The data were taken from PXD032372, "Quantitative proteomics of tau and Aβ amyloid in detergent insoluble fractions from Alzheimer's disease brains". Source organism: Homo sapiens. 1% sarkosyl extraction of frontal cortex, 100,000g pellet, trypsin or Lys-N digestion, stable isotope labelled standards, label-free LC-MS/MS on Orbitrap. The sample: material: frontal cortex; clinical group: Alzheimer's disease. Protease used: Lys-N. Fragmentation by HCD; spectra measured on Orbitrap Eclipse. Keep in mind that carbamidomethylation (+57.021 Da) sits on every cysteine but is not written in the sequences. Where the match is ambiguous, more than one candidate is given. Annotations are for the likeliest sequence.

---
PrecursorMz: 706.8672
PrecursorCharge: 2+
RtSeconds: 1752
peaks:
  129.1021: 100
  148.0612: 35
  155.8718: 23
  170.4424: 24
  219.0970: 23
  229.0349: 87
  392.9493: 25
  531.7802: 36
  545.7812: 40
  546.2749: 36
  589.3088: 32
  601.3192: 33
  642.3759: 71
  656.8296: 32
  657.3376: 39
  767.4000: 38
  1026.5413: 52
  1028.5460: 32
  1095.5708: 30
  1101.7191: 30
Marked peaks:
* 148.0612 = y1 +E
* 219.0970 = y2 +A
* 1026.5413 = y10
* 767.4000 = b7
* 1095.5708 = b10 +KAE
* 589.3088 = b11-NH3++
Sequence: KEEPSPVKAEVAE
Confidence: probable
Other contenders: none
Modified residues: none | Elemental formula: C61H101N15O23 | Precursor error: +0.3 ppm | Bonds covered: 5 of 12 | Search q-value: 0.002 | Taxon: Homo sapiens | Precursor neutral mass: 1411.720 Da | Residues whose order the peaks leave open: K1-E3, P4-V7, K8-E10